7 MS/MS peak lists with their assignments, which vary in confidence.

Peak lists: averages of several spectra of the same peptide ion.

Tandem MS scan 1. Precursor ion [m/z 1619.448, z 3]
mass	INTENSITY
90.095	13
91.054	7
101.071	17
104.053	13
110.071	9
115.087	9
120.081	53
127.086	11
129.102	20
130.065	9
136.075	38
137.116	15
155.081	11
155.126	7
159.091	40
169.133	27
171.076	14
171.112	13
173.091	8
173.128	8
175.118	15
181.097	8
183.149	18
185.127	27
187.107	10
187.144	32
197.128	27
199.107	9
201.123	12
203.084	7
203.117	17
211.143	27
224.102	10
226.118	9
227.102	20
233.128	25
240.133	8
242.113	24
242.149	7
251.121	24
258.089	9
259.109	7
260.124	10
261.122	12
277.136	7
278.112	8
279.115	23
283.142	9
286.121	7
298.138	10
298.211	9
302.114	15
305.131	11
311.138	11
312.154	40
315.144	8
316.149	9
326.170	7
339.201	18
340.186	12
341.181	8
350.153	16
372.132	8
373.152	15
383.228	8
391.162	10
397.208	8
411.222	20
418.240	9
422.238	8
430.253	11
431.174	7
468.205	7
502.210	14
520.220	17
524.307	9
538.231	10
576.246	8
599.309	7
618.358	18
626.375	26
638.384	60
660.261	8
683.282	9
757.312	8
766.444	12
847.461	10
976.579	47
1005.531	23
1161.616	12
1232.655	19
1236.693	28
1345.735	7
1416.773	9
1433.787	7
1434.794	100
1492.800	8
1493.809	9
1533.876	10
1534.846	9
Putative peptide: QQFSN[Deamidated]PANPEIHEKTTGPEIWEDTDGQVDVFIAGVGTGGTLTGVSR, low / QQFSNPAN[Deamidated]PEIHEKTTGPEIWEDTDGQVDVFIAGVGTGGTLTGVSR, very low
The site of the modification is ambiguous.
Assigned peaks, taking the likeliest candidate:
  120.081 immonium F
  159.091 immonium W
  1005.531 y11
  1232.655 y14
  101.071 a1
  175.118 y1
  1161.616 y13
  847.461 y9
  110.071 immonium H
  418.240 y4
  1493.809 y16 13C
  757.312 b7-NH3
  1492.800 y16
  1345.735 y15

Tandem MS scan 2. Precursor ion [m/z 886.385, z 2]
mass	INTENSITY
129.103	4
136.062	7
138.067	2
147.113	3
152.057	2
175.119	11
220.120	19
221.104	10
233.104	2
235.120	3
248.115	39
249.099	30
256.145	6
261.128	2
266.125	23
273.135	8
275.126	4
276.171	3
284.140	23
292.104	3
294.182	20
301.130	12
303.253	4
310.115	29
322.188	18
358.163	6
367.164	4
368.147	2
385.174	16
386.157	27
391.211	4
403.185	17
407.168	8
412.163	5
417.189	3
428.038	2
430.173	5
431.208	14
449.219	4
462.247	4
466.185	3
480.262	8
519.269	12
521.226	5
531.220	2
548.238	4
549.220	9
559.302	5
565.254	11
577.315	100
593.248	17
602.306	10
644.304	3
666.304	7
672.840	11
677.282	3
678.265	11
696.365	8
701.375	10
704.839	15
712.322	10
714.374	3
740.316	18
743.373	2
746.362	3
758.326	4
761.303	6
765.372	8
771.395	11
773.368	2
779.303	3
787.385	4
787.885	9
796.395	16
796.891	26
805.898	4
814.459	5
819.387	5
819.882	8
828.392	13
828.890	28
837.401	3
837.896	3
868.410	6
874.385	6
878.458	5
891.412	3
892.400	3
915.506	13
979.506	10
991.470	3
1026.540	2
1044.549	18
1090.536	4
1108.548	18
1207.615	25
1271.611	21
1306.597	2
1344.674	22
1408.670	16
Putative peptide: QHHYETIVM[Oxidation]GAS[Phospho]FR, high
Bonds covered: 4 of 13
Assigned peaks:
  248.115 b2-H2O
  249.099 b2-NH3
  386.157 b3-NH3
  266.125 b2
  1271.611 y11-H3PO4
  1108.548 y10-H3PO4
  322.188 y2
  403.185 b3
  1408.670 y12-H3PO4
  385.174 b3-H2O
  704.839 y12-H3PO4++
  519.269 y5-H3PO4
  678.265 b5-NH3
  175.119 y1
  979.506 y9-H3PO4
  549.220 b4-NH3
  765.372 y7-H3PO4
  666.304 y6-H3PO4
  412.163 internal HYE-H2O
  878.458 y8-H3PO4
  430.173 internal HYE
  548.238 b4-H2O
  391.211 y3-H3PO4
  462.247 y4-H3PO4
  837.896 parent-H3PO4++ 13C
  991.470 b8-NH3
  891.412 b7-H2O
  779.303 b6-NH3
  677.282 b5-H2O
  892.400 b7-NH3
  837.401 parent-H3PO4++
  773.368 y13-H3PO4++
  531.220 internal HYET

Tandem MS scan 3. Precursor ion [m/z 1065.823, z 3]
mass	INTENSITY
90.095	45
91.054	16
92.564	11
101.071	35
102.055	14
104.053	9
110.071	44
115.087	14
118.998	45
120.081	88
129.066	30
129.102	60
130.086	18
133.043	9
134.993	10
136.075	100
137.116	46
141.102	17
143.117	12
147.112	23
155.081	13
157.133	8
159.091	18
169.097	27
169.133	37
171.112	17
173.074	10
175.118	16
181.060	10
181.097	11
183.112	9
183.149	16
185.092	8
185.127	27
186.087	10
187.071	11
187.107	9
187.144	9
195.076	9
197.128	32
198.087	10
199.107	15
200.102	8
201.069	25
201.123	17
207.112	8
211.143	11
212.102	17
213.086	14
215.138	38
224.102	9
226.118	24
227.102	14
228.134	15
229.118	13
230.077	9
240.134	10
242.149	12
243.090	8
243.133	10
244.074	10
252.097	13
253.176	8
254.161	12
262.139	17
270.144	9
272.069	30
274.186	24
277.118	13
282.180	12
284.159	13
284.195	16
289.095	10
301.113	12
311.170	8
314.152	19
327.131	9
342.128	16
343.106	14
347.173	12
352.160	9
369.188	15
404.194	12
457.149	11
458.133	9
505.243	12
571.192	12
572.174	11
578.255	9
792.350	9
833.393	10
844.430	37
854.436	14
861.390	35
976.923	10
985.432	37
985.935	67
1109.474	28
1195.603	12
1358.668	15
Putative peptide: QC[Carbamidomethyl]ADNPVSNPCLFEYVYFARPDSFIDK, low
Assigned peaks:
  136.075 immonium Y
  120.081 immonium F
  129.102 y1-H2O
  101.071 a1
  272.069 b2-NH3
  147.112 y1
  314.152 internal PCL
  130.086 y1-NH3
  262.139 y2
  369.188 internal RPD
  1358.668 y11
  343.106 b3-NH3
  102.055 immonium E
  284.159 internal PVS
  301.113 internal ADN
  1195.603 y10
  571.192 b5-H2O
  572.174 b5-NH3
  457.149 b4-H2O
  289.095 b2
  458.133 b4-NH3
  133.043 immonium C(cam)
  327.131 internal DNP
  311.170 internal NPV

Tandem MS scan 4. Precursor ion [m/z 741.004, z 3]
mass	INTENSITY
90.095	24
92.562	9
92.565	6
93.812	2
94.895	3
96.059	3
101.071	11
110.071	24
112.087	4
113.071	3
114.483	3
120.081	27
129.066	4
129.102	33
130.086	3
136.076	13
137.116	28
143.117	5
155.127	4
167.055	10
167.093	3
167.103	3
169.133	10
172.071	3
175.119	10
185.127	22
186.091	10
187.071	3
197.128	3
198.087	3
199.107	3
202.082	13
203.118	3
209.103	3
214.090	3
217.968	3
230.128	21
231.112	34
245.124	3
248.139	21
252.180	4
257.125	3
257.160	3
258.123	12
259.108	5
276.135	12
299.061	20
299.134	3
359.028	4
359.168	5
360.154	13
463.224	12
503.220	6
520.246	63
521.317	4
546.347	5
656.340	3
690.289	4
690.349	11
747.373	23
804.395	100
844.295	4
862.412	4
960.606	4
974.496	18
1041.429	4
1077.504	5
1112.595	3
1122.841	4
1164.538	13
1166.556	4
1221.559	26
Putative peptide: QFTSSSSM[Oxidation]KGSCGIGGGIGGGSSR, fairly high
Bonds covered: 11 of 23
Assigned peaks:
  804.395 y10
  520.246 y6
  120.081 immonium F
  1221.559 y15
  747.373 y9
  248.139 a2
  974.496 y12
  360.154 b3-NH3
  202.082 internal GGS
  1164.538 y14
  463.224 y5
  276.135 b2
  258.123 b2-H2O
  101.071 a1
  690.349 y8
  175.119 y1
  503.220 y6-NH3
  359.168 b3-H2O
  1077.504 y13
  259.108 b2-NH3
  112.087 immonium R-NH3
  245.124 y2-NH3
  172.071 internal GGG

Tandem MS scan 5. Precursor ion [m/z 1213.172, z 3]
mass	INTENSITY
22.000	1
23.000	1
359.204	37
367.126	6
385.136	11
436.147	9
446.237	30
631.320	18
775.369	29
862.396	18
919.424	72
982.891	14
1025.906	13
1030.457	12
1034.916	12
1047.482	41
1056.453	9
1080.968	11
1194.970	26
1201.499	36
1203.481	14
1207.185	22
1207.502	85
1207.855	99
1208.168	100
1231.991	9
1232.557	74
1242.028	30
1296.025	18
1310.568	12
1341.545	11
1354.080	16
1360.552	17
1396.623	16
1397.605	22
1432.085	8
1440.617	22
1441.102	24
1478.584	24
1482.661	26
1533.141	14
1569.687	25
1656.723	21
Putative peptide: Q[Gln->pyro-Glu]EGSSTGQSSSHGQHGSGSSQSSSYGQQGSGSGQSPSR, fairly high
Bonds covered: 17 of 37
Assigned peaks:
  1207.855 parent-NH3+++ 13C
  1207.502 parent-NH3+++
  1232.557 y13
  919.424 y10
  1047.482 y11
  359.204 y3
  446.237 y4
  775.369 y8
  1194.970 b25-NH3++
  1482.661 y15
  1569.687 y16
  1441.102 y30++ 13C
  1478.584 b15
  1207.185 parent-H2O+++
  1440.617 y30++
  1656.723 y17
  631.320 y6
  1296.025 b27++
  862.396 y9
  982.891 b21-NH3++
  1533.141 y32++
  1203.481 b25++
  1025.906 b22-H2O++
  1034.916 b22++
  1030.457 y11-NH3
  385.136 b4
  1341.545 b14
  1231.991 b26++
  1432.085 b30++
  367.126 b4-H2O

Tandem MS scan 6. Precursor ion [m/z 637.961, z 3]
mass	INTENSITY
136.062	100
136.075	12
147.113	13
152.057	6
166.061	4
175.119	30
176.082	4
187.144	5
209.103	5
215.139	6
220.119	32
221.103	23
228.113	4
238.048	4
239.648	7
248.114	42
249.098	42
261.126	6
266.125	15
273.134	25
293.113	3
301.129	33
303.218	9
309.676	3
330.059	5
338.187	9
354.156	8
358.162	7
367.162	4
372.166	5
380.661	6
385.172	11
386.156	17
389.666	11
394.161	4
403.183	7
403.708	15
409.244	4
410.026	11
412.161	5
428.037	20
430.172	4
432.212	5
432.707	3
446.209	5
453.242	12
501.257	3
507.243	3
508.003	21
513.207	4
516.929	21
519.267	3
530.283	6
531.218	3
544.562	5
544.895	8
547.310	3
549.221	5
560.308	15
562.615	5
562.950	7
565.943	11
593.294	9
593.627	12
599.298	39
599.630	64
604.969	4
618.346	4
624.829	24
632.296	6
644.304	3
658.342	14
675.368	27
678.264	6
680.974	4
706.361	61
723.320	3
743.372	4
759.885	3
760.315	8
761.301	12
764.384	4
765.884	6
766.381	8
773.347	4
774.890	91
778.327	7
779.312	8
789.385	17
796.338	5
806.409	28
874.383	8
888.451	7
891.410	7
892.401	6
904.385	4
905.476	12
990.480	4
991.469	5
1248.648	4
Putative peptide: QHHYETIVMGAS[Phospho]FRR, high
Bonds covered: 8 of 14
Assigned peaks:
  774.890 y13-H3PO4++
  706.361 y12-H3PO4++
  248.114 b2-H2O
  249.098 b2-NH3
  301.129 internal HY
  175.119 y1
  806.409 y7-H3PO4
  675.368 y6-H3PO4
  273.134 internal HY-CO
  624.829 y11-H3PO4++
  386.156 b3-NH3
  403.708 y7-H3PO4++
  266.125 b2
  560.308 y10-H3PO4++
  453.242 y8-H3PO4++
  905.476 y8-H3PO4
  136.075 immonium Y
  385.172 b3-H2O
  389.666 b6-H2O++
  338.187 y6-H3PO4++
  779.312 b6-NH3
  891.410 b7-H2O
  403.183 b3
  239.648 y3++
  778.327 b6-H2O
  892.401 y14++
  678.264 b5-NH3
  215.139 internal TI
  412.161 internal HYE-H2O
  446.209 b7-H2O++
  549.221 b4-NH3
  991.469 b8-NH3
  796.338 b6
  187.144 internal TI-CO
  1248.648 y11-H3PO4
  773.347 y6
  990.480 b8-H2O
  618.346 y5-H3PO4
  904.385 y7
  394.161 internal YET
  430.172 internal HYE
  507.243 internal YETI
  309.676 y5-H3PO4++
  531.218 internal HYET
  293.113 internal YE
  547.310 y4-H3PO4

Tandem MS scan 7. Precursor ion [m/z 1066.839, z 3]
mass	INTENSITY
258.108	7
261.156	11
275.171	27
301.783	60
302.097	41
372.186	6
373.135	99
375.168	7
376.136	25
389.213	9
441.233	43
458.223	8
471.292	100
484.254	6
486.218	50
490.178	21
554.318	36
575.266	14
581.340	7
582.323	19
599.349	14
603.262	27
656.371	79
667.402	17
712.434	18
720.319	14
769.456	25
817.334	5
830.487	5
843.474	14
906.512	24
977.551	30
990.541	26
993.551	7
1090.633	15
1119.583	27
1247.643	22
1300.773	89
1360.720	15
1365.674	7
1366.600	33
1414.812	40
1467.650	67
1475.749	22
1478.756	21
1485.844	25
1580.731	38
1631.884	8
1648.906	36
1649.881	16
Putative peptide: PMM[Oxidation]NIINGGEHADNNVDIQEFMIQPVGAK, low / PM[Oxidation]MNIINGGEHADNNVDIQEFMIQPVGAK, low
The site of the modification is ambiguous.
Assigned peaks, taking the likeliest candidate:
  471.292 y5
  486.218 internal DIQE
  603.262 b5
  1119.583 y10
  275.171 y3
  990.541 y9
  376.136 b3
  1475.749 y13
  1247.643 y11
  490.178 b4
  582.323 y6-NH3
  712.434 y7
  1360.720 y12
  599.349 y6
  843.474 y8
  575.266 a5
  375.168 internal M[Oxidation]NI

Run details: Source species: Escherichia coli. Fragmentation was done with HCD.